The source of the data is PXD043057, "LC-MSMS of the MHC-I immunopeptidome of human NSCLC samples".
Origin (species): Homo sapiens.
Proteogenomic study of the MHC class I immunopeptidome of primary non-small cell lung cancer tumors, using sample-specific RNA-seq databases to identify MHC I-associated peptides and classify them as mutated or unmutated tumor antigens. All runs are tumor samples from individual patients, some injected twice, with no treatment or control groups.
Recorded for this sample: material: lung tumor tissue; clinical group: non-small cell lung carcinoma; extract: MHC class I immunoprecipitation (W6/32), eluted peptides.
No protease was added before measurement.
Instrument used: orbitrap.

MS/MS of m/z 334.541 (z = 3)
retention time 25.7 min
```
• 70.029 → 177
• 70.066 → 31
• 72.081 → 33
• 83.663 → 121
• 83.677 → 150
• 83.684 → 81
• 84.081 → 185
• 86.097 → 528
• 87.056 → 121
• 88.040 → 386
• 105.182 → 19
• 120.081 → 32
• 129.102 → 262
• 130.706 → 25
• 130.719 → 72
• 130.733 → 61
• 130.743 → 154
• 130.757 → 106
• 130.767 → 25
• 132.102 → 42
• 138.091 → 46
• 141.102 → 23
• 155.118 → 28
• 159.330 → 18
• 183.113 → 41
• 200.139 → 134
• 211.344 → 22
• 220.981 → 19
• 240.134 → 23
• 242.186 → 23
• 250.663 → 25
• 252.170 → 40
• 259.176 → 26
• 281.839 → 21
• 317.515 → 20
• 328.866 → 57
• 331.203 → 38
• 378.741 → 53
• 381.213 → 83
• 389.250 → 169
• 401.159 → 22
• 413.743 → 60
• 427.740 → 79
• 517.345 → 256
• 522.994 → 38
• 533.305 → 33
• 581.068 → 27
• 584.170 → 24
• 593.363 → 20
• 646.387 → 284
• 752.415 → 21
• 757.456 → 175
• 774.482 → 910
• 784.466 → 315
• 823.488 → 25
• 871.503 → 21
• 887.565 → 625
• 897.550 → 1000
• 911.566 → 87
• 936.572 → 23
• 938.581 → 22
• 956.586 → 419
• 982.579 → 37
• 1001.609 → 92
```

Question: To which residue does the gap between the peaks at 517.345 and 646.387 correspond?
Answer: Here the gap is 129.042, a match for glutamate (E) with its residue mass of 129.043.

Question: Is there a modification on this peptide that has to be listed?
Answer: The answer is no.

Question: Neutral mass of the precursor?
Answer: M = (m/z − 1.00728) × 3 = 1000.601 Da.

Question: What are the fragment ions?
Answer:
- y1, 132.102
- y3, 389.250
- y4, 517.345
- y4++, 259.176
- y5, 646.387
- y6, 774.482
- y7, 887.565
- y4-NH3++, 250.663
- y6-NH3, 757.456
- y6-H2O++, 378.741
- a1, 87.056
- a2, 200.139
- prec-NH3+++, 328.866
- prec, 1001.609
- internal-IK, 242.186
- immonium K-NH3, 84.081
- immonium L/I, 86.097

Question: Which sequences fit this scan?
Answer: NIKEKTRL
Assignment confidence: 99%